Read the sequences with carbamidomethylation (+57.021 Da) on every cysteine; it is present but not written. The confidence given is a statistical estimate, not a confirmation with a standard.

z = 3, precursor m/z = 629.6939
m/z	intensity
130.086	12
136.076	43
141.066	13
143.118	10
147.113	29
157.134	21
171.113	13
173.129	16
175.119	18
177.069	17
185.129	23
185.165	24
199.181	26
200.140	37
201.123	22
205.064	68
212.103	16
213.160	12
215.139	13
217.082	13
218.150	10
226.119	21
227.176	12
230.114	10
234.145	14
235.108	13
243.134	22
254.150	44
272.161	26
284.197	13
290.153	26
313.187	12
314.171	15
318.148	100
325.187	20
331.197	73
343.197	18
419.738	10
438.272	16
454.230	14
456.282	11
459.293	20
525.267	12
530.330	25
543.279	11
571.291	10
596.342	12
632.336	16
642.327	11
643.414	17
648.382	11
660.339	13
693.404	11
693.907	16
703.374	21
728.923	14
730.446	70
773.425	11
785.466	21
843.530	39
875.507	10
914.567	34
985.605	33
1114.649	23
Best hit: M[Oxidation]GLLASALEAAISLAKPSK (prob. 0.99)
Mods: oxidation on M1
Chemical formula: C83H147N21O26S
Mass error: +2.7 ppm
Explained intensity: 79%
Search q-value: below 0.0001
Observed mass: 1886.060 Da
Peaks accounted for:
130.086	12	y1-NH3+
136.076	43	unassigned
141.066	13	b2-CH4SO+
143.118	10	int. GL-CO
147.113	29	y1+
157.134	21	int. LA-CO
171.113	13	int. GL
173.129	16	int. IS-CO
175.119	18	unassigned
177.069	17	a2+
185.129	23	int. LA
185.165	24	unassigned
199.181	26	int. LL-CO
200.140	37	int. AK
201.123	22	int. IS
205.064	68	b2+
212.103	16	int. ASA-H2O
213.160	12	unassigned
215.139	13	int. LE-CO
217.082	13	unassigned
218.150	10	unassigned
226.119	21	unassigned
227.176	12	int. LL
230.114	10	int. ASA
234.145	14	y2+
235.108	13	unassigned
243.134	22	int. LE
254.150	44	b3-CH4SO+
272.161	26	int. LAS
284.197	13	int. GLL
290.153	26	a3+
313.187	12	y3-H2O+
314.171	15	y3-NH3+
318.148	100	b3+
325.187	20	unassigned
331.197	73	y3+
343.197	18	int. LASA
419.738	10	unassigned
438.272	16	b5-CH4SO+
454.230	14	unassigned
456.282	11	unassigned
459.293	20	y4+
525.267	12	unassigned
530.330	25	y5+
543.279	11	unassigned
571.291	10	b6-H2O+
596.342	12	b7-CH4SO+
632.336	16	unassigned
642.327	11	b7-H2O+
643.414	17	y6+
648.382	11	unassigned
660.339	13	b7+
693.404	11	y14++
693.907	16	y14++ 13C
703.374	21	unassigned
728.923	14	y15++
730.446	70	y7+
773.425	11	b8+
785.466	21	y16++
843.530	39	y8+
875.507	10	unassigned
914.567	34	y9+
985.605	33	y10+
1114.649	23	y11+

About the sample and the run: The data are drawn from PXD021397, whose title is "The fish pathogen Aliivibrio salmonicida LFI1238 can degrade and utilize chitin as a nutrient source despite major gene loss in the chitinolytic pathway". Sampled organism(s): Aliivibrio salmonicida LFI1238. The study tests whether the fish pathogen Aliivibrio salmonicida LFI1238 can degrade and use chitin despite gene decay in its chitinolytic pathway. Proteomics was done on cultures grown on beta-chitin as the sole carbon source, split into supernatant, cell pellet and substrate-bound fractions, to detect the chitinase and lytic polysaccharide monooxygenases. Conditions of this sample: strain: LFI1238; medium: minimal medium with 1% beta-chitin as sole carbon source; time: mid-exponential phase. The proteins had been digested by trypsin. Fragmentation by HCD; spectra measured on Q Exactive.